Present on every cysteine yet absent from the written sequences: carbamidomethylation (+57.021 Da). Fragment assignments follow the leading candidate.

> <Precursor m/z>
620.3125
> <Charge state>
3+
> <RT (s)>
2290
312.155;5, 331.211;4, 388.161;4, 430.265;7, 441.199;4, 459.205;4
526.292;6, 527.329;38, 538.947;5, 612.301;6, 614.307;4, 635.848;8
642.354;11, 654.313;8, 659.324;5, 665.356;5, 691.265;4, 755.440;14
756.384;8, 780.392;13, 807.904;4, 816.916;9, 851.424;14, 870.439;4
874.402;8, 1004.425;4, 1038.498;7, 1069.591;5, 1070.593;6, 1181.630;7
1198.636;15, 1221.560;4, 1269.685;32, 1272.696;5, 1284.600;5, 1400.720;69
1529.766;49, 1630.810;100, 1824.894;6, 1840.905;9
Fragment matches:
331.211 → y3 +VGR
527.329 → y5 +PV
642.354 → y6 +D
755.440 → y7 +L
1069.591 → y10 +EGK
1198.636 → y11 +E
1269.685 → y12 +A
1400.720 → y13 +M
1529.766 → y14 +E
1630.810 → y15 +T
459.205 → b4
526.292 → y10-H2O(2+)
1181.630 → y11-NH3
756.384 → y14-H2O(2+)
312.155 → b3-H2O
441.199 → b4-H2O
614.307 → precursor-H2O(3+)
Suggested sequence: DLTEMAEEGKLDPVVGR
ID confidence: 99%
Close rivals: none found
Mods: none
Formula: C78H131N21O29S
Explained intensity: 72%
Backbone bonds with an ion: 10 of 16
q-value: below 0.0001
Neutral mass: 1857.916 Da
Residues the ladder does not order: D1-L2, E8-K10, P13-V14, V15-R17

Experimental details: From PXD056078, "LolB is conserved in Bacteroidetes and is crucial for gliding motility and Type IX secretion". Species: Flavobacterium johnsoniae. Proteolytic enzyme: trypsin. The instrument was timsTOF Pro.